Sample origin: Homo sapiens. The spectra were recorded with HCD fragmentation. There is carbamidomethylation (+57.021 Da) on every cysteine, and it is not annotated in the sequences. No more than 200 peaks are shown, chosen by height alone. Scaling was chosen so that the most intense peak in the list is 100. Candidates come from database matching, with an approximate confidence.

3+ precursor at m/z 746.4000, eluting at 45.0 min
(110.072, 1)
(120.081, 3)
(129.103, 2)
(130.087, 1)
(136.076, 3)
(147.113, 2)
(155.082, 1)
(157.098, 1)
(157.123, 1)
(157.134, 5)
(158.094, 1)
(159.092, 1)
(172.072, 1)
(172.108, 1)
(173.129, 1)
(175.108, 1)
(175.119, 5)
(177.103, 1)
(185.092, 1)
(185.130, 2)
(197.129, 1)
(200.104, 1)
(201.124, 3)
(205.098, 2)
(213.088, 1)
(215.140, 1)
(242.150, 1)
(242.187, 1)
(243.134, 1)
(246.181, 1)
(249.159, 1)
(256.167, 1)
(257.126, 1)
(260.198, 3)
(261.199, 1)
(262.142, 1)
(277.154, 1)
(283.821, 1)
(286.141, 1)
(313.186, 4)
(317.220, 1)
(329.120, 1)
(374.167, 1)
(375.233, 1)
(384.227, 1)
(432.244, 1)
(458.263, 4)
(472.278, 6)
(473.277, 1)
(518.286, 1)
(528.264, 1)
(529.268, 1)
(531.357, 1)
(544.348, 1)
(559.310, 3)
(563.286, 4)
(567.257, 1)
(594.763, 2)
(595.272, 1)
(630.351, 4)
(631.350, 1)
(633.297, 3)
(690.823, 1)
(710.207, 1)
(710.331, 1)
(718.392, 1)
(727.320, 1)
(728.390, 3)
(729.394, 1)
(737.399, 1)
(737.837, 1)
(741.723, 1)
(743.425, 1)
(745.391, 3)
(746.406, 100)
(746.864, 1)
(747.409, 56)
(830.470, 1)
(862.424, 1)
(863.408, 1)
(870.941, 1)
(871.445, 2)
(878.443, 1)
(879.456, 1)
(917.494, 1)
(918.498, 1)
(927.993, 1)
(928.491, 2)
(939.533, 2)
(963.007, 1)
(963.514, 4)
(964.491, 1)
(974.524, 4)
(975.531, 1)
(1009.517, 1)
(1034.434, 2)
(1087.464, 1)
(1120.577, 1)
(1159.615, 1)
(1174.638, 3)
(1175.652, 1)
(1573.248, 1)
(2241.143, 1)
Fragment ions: 147.113 y1; 260.198 y2; 472.278 y4; 559.310 y5; 630.351 y6; 743.425 y7; 830.470 y8; 917.494 y9; 974.524 y10; 1174.638 y12; 870.941 y18++; 963.007 y20++; 185.130 b2; 313.186 b3; 384.227 b4; 964.491 b10; 129.103 y1-H2O; 130.087 y1-NH3; 242.187 y2-H2O; 862.424 y18-NH3++; 157.134 a2; 110.072 Imm-H; 261.199 y2 M+1; 473.277 y4 M+1; 631.350 y6 M+1; 871.445 y18++ M+1; 918.498 y9 M+1; 975.531 y10 M+1
Leading candidate: ALQALSEGHGVSLGSSLASPDLK
Match probability: 99%
Modified residues: none
Formula: C96H161N27O34
Cleavages seen: 15 of 22
Protein: Nuclear receptor coactivator 2 (NCOA2, Q15596)
Organism: Homo sapiens
Residues the ladder does not order: A1-L2, S6-G10, S12-L13, P20-D21